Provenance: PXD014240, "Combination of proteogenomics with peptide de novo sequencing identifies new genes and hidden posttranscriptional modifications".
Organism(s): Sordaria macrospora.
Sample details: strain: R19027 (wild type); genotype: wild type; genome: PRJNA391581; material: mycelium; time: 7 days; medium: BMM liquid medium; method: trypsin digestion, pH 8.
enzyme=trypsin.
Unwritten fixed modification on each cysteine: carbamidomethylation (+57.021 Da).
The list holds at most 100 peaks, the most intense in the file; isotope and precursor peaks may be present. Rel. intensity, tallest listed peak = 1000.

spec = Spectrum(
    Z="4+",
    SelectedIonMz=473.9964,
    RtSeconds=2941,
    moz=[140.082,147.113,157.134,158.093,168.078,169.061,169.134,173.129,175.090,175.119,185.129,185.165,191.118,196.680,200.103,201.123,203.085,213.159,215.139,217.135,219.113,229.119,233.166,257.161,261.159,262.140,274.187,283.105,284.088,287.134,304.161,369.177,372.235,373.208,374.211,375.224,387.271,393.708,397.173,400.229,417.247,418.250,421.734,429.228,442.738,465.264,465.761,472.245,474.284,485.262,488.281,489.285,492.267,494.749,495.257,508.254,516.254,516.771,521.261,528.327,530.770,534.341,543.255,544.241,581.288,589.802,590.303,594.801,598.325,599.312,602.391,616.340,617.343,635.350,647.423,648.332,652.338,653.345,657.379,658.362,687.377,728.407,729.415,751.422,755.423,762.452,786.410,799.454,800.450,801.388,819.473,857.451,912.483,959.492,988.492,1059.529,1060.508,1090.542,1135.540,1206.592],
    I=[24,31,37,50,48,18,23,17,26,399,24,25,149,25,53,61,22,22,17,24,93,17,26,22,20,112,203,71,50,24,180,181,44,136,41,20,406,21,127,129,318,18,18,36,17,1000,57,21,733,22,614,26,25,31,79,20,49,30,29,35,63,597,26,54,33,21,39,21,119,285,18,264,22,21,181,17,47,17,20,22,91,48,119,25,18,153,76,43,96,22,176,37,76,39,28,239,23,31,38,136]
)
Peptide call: RSGVKEEMAAFAQAIER
Est. probability: 99%
Modified residues: none
Calculated monoisotopic mass: 1891.9574 Da
Precursor error: -0.5 ppm
Intensity explained: 34%
Bonds covered: 11 of 16
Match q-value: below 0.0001
Organism: Sordaria macrospora
Order not fixed by the main ion series: R1-V4, M8-A9
Matched peaks:
- 175.119: y(1)
- 304.161: y(2)
- 417.247: y(3)
- 488.281: y(4)
- 616.340: y(5)
- 687.377: y(6)
- 400.229: b(4)
- 528.327: b(5)
- 786.410: b(7)
- 393.708: b(7) 2+
- 988.492: b(9)
- 494.749: b(9) 2+
- 1059.529: b(10)
- 1206.592: b(11)
- 158.093: y(1)-NH3
- 287.134: y(2)-NH3
- 598.325: y(5)-H2O
- 599.312: y(5)-NH3
- 959.492: y(9)-NH3
- 1090.542: y(10)-NH3
- 521.261: b(10)-H2O 2+
- 594.801: b(11)-H2O 2+
- 372.235: a(4)
- 418.250: y(3) isotope
- 489.285: y(4) isotope
- 617.343: y(5) isotope
Likely interfering peptide: QGDLFIVR/2 at m/z 474.27, with y(2) 274.187, y(3) 387.271, y(4) 534.341, y(5) 647.423, y(6) 762.452, y(7) 819.473